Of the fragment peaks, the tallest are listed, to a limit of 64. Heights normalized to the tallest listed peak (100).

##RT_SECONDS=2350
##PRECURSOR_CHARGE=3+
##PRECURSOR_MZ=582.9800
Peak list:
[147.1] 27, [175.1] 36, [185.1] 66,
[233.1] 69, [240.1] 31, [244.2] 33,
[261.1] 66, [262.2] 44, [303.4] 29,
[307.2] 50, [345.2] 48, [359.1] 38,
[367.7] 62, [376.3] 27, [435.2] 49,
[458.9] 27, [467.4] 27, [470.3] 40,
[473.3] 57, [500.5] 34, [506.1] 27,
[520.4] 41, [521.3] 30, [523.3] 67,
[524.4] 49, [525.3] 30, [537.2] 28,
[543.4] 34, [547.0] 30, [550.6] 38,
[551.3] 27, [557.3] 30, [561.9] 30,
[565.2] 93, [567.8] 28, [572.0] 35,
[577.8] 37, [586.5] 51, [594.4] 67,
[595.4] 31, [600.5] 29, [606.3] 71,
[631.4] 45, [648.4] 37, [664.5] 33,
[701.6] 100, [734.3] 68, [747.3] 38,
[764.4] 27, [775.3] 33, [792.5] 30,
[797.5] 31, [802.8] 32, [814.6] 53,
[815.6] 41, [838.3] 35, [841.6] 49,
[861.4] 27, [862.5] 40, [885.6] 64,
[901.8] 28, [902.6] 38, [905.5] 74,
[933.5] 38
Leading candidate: RYDGNQQALDLKGLR, probability 0.99
Formula: C74H123N25O24
Theoretical neutral mass: 1745.9173 Da
Backbone bonds with an ion: 10 of 14
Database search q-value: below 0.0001
Observed mass: 1745.918 Da
Order taken from the database: R1-D3, G4-N5, G13-L14
Peak annotations: 175.1 = y1, 345.2 = y3, 367.7 = b6++, 435.2 = b3, 467.4 = b8++, 473.3 = y4, 586.5 = y5, 606.3 = b5, 701.6 = y6, 734.3 = b6, 814.6 = y7, 885.6 = y8, 933.5 = b8

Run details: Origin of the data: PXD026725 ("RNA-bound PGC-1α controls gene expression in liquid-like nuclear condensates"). The material is from Mus musculus. The peptides result from digestion with trypsin. Fragment tolerance: 0.5 m/z.